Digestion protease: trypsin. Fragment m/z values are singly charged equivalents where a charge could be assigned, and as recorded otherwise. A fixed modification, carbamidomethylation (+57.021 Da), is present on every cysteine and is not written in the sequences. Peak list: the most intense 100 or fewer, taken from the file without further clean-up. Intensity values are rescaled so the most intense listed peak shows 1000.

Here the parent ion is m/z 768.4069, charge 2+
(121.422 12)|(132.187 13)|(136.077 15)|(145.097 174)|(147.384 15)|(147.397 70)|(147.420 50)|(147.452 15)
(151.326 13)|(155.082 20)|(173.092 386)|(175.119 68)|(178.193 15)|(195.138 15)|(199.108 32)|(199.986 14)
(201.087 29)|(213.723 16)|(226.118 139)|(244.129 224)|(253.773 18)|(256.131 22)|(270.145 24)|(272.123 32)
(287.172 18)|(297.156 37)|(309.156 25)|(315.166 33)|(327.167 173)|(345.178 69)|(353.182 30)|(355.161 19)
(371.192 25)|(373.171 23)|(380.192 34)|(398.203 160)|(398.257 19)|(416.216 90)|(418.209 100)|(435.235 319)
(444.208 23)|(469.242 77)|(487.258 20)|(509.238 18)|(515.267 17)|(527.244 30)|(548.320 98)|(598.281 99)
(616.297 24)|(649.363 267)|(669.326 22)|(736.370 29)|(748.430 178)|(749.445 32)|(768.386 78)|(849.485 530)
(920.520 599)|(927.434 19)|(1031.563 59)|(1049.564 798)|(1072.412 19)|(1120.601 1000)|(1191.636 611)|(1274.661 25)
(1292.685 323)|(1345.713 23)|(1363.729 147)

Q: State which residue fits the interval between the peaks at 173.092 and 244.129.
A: The step is 71.037; alanine (A) has residue mass 71.037 and matches it.

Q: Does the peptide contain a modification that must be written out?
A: No modification to report.

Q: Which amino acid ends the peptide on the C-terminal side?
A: That is arginine (R).

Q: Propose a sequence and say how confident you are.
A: {"TAATAAEATVTLPYR": "99%"}

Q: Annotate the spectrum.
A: 175.12: y1, 435.24: y3, 548.32: y4, 649.36: y5, 748.43: y6, 849.49: y7, 920.52: y8, 1049.56: y9, 1120.60: y10, 1191.64: y11, 1292.69: y12, 1363.73: y13, 173.09: b2, 244.13: b3, 345.18: b4, 416.22: b5, 616.30: b7, 418.21: y3-NH3, 1031.56: y9-H2O, 1345.71: y13-H2O, 155.08: b2-H2O, 226.12: b3-H2O, 327.17: b4-H2O, 398.20: b5-H2O, 469.24: b6-H2O, 598.28: b7-H2O, 669.33: b8-H2O, 145.10: a2, 201.09: int. AE, 272.12: int. AAE, 315.17: int. AATA, 373.17: int. TAAE, 136.08: imm(Y)

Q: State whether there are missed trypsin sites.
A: No missed cleavages.

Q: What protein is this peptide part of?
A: Protein phosphatase 1 regulatory subunit 12B isoform X1 (LOC113508672, A0A7E5X556, Trichoplusia ni), residues 666 to 680.